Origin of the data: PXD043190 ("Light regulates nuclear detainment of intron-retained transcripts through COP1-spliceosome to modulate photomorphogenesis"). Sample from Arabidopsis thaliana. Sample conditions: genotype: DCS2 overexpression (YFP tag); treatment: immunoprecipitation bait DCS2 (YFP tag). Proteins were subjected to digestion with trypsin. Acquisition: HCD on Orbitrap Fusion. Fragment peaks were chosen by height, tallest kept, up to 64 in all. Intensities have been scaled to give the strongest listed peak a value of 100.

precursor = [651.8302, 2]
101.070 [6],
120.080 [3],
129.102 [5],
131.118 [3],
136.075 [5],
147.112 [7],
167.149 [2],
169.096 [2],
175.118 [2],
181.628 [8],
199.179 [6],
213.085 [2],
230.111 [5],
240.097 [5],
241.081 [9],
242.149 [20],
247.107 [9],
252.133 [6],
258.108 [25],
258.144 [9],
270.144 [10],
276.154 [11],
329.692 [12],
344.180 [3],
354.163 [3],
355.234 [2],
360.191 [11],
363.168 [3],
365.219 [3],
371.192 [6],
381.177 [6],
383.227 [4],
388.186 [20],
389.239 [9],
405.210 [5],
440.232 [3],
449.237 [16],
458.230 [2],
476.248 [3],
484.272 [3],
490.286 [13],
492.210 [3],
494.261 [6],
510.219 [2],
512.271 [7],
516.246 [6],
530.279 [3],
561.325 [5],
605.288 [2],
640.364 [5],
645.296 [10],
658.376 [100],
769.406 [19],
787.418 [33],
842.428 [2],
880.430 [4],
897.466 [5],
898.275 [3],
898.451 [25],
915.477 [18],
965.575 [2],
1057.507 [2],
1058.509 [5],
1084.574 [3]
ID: [Gln->pyro-Glu]-QYIQEPATIEK
Estimated confidence: secure
Modifications: cyclisation to pyroglutamate on the N-terminus
Chemical formula: C59H91N13O20
Calculated mass: 1301.6503 Da
Precursor error: -3.4 ppm
Explained intensity: 80%
Bond coverage: 8 of 10
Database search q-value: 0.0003
Observed mass: 1301.646 Da
What each peak is: Imm-Q 101.070, y1-H2O 129.102, Imm-Y 136.075, y1 147.112, PA internal 169.096, QE-CO internal 230.111, QE-H2O internal 240.097, IQ internal 242.149, a2 247.107, PAT-H2O internal 252.133, QE internal 258.108, y2-H2O 258.144, PAT internal 270.144, y2 276.154, y6++ 329.692, TIE internal 344.180, a3 360.191, IQE internal 371.192, PATI internal 383.227, b3 388.186, y3 389.239, YIQ internal 405.210, y8-H2O++ 449.237, y4 490.286, PATIE internal 512.271, b4 516.246, y5 561.325, y6-H2O 640.364, y6 658.376, y7-H2O 769.406, y7 787.418, y8-H2O 897.466, y8-NH3 898.451, y8 915.477